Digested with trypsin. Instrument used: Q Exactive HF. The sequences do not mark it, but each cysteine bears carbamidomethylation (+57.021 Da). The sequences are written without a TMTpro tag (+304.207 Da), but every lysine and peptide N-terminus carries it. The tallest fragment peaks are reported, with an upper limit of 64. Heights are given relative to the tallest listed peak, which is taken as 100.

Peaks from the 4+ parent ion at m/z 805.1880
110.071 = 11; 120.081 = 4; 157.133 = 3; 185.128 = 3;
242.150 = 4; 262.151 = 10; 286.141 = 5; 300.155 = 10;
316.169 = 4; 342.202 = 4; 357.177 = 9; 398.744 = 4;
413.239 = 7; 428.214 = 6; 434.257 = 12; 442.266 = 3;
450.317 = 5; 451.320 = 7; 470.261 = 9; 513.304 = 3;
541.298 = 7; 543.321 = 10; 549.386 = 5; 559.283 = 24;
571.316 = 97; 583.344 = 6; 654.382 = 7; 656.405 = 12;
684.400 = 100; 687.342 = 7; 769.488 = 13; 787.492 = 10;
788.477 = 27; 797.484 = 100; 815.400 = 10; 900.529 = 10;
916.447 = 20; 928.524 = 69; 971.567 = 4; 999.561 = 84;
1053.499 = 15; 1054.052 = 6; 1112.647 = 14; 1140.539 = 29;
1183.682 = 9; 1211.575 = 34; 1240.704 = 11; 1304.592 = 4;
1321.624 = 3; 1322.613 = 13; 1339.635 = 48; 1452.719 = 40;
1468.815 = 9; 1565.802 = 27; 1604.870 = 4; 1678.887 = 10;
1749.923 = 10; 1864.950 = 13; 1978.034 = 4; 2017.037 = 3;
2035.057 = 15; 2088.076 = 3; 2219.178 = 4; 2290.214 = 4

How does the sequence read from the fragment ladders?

Neutral mass 3216.723 Da (precursor m/z 805.1880, 4+).

The y series is read from the C-terminus and starts from water plus a proton (19.018):
y2 262.151: +243.133 = maybe R + S; order not shown
y ion 559.283: +297.132 = an unread stretch
y ion 687.342: +128.059 = Q
y ion 815.400: +128.058 = Q
y ion 916.447: +101.047 = T
y ion 1053.499: +137.052 = H
y ion 1140.539: +87.040 = S
y ion 1211.575: +71.036 = A
y ion 1339.635: +128.060 = Q
y ion 1452.719: +113.084 = L/I
y ion 1565.802: +113.083 = L/I
y ion 1678.887: +113.085 = L/I
y ion 1749.923: +71.036 = A
y ion 1864.950: +115.027 = D
y ion 1978.034: +113.084 = L/I
y ion 2035.057: +57.023 = G
y ion 2219.178: +184.121 = maybe A + L/I; order not shown
y ion 2290.214: +71.036 = A
Last y -> MH+ (whole peptide): 927.52 = an unread stretch

From the N-terminus, the b series, with one proton (1.007) as its origin:
b1 434.257: +433.250 = E with the terminal +304.21
b2 571.316: +137.059 = H
b3 684.400: +113.084 = L/I
b4 797.484: +113.084 = L/I
b5 928.524: +131.040 = M
b6 999.561: +71.037 = A
b7 1112.647: +113.086 = L/I
b8 1183.682: +71.035 = A
b9 1240.704: +57.022 = G
b11 1468.815: +228.111 = maybe D + L/I, or E + V, or M + P; order not shown

These steps get as far as EHLLMALAGLDALLLQASHTQQ[gap 297.132][gap 243.133], leaving the gaps open. L = Leu or Ile.

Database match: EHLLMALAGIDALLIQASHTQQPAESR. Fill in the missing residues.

PAE weighs 297.132, for the gap of 297.132.
SR weighs 243.133, for the gap of 243.133.
The whole peptide comes to 3216.725 Da, against 3216.723 measured.

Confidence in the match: 99%
Peaks accounted for: 684.400 -> b3; 797.484 -> b4; 571.316 -> b2; 999.561 -> b6; 928.524 -> b5; 1339.635 -> y12; 1452.719 -> y13; 1211.575 -> y11; 1140.539 -> y10; 1565.802 -> y14; 559.283 -> y5; 916.447 -> y8; 2035.057 -> y19; 1053.499 -> y9; 1112.647 -> b7; 1322.613 -> y12-NH3; 769.488 -> a4; 1864.950 -> y17; 434.257 -> b1; 656.405 -> a3; 1240.704 -> b9; 110.071 -> imm H; 1678.887 -> y15; 900.529 -> a5; 543.321 -> a2; 262.151 -> y2; 815.400 -> y7; 300.155 -> internal IDA; 1749.923 -> y16; 1183.682 -> b8; 357.177 -> internal AGID; 1468.815 -> b11; 687.342 -> y6; 413.239 -> internal IDAL; 583.344 -> b8-H2O^2+; 286.141 -> internal GID; 316.169 -> internal LMA; 2219.178 -> y21; 1978.034 -> y18; 242.150 -> internal IQ; 971.567 -> a6; 2290.214 -> y22; 2017.037 -> y19-H2O; 185.128 -> internal AL; 157.133 -> internal AL-CO; 1321.624 -> y12-H2O; 2088.076 -> y20-H2O